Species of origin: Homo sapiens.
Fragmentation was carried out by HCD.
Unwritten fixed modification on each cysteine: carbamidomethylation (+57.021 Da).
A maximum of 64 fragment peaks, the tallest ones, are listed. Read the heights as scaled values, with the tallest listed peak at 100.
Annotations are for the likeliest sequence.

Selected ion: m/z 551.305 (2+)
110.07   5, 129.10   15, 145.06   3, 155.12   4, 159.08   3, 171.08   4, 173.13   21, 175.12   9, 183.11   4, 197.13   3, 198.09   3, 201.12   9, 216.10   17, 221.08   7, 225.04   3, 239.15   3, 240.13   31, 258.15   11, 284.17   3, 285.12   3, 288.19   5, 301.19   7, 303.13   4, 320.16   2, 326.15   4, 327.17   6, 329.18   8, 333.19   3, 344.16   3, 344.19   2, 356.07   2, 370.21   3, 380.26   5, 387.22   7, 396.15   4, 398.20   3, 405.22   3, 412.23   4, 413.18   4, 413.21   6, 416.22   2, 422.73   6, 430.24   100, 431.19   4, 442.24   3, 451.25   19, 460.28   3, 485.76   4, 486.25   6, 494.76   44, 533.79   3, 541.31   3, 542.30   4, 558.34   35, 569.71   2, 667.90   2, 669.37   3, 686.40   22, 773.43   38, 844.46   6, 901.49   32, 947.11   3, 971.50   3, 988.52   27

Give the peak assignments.
int SG 145.06
int AS 159.08
a2 173.13
y1 175.12
b2-H2O 183.11
int SQ-H2O 198.09
b2 201.12
int SQ 216.10
b3-H2O 240.13
b3 258.15
a4 301.19
int SGAS 303.13
b4 329.18
y3 333.19
int GASQ 344.16
int SQK 344.19
y7 2+ 387.22
b5-H2O 398.20
y4-H2O 412.23
y4-NH3 413.21
b5 416.22
y8 2+ 422.73
y4 430.24
y9-H2O 2+ 442.24
y9 2+ 451.25
y10-H2O 2+ 485.76
y10-NH3 2+ 486.25
y10 2+ 494.76
y5-NH3 541.31
prec-H2O 2+ 542.30
y5 558.34
y6-NH3 669.37
y6 686.40
y7 773.43
y8 844.46
y9 901.49
y10 988.52

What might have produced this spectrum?
- LSGASQKPASR (99%)

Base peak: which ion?
mz=430.24; ion=y4; description=the last 4 residues (PASR), charge 1+

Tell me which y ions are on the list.
y1, y3, y4, y5, y6, y7, y8, y9 and y10.